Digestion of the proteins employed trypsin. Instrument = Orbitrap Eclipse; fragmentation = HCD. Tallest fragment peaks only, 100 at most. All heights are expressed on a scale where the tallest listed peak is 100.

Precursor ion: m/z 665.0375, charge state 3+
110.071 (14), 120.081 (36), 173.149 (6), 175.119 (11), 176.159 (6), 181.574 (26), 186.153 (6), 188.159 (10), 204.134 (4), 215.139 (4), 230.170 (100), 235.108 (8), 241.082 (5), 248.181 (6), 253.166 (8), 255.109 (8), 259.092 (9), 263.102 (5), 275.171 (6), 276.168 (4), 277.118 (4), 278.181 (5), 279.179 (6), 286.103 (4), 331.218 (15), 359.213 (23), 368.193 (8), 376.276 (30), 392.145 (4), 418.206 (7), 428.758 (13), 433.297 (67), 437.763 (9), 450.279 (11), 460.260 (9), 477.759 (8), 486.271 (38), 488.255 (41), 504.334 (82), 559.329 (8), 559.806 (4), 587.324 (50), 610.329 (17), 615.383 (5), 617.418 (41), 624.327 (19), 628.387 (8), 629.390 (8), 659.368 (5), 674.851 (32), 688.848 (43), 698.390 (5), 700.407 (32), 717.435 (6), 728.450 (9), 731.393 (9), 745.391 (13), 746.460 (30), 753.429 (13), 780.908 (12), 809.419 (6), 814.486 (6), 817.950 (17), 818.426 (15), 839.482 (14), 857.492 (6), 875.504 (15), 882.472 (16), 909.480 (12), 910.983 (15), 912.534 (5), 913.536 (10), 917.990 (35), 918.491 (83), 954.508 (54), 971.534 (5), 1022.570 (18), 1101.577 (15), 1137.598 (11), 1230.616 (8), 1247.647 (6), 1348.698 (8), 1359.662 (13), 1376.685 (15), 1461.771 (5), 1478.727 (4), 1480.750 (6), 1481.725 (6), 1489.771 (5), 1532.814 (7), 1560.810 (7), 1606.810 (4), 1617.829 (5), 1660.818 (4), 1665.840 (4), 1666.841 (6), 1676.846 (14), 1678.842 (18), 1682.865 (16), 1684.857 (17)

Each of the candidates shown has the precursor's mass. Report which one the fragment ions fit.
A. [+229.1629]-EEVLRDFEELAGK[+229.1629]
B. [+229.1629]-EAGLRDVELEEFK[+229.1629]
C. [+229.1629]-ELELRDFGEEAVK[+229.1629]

A, sequence [+229.1629]-EEVLRDFEELAGK[+229.1629]. Matched b and y ions by option: 28 for A, 5 for B and 5 for C.

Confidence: 99%
Peaks accounted for: 376.276 y1+; 433.297 y2+; 504.334 y3+; 617.418 y4+; 746.460 y5+; 875.504 y6+; 1022.570 y7+; 1137.598 y8+; 753.429 y11++; 817.950 y12++; 359.213 b1+; 488.255 b2+; 587.324 b3+; 700.407 b4+; 428.758 b5++; 971.534 b6+; 486.271 b6++; 559.806 b7++; 1247.647 b8+; 624.327 b8++; 1376.685 b9+; 688.848 b9++; 1489.771 b10+; 745.391 b10++; 1560.810 b11+; 780.908 b11++; 1617.829 b12+; 809.419 b12++; 728.450 y5-H2O+; 857.492 y6-H2O+; 839.482 b5-NH3+; 954.508 b6-NH3+; 477.759 b6-NH3++; 1101.577 b7-NH3+; 1230.616 b8-NH3+; 1359.662 b9-NH3+; 331.218 a1+; 460.260 a2+; 559.329 a3+; 1348.698 a9+; 1461.771 a10+; 1532.814 a11+; 659.368 parent-NH3+++; 235.108 internal DF-CO; 241.082 internal EE-H2O; 259.092 internal EE; 263.102 internal DF; 277.118 internal FE; 392.145 internal DFE; 120.081 imm F; 230.170 tag ion